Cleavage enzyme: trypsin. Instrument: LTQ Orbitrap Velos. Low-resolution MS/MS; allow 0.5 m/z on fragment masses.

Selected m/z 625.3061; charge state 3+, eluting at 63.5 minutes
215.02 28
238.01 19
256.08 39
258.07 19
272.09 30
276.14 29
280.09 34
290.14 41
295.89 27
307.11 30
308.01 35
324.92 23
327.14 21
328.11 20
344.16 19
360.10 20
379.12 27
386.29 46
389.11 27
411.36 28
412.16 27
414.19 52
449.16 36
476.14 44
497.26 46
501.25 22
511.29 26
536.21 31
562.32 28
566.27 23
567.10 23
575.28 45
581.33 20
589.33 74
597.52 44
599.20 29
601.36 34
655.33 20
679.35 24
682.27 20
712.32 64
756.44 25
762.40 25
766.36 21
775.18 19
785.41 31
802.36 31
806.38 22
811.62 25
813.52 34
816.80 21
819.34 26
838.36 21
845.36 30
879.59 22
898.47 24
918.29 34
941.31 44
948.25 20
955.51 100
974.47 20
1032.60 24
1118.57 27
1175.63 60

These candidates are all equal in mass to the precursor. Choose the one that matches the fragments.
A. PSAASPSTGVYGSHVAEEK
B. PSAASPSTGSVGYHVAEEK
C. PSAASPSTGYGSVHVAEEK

Choice C (PSAASPSTGYGSVHVAEEK).

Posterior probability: 99%
Peak identities: 256.08 b3, 276.14 y2, 327.14 b4, 379.12 b9(2+), 414.19 b5, 476.14 y4, 511.29 b6, 575.28 y5, 682.27 y13(2+), 712.32 y6, 756.44 b9, 845.36 y17(2+), 898.47 y8, 955.51 y9, 1118.57 y10, 1175.63 y11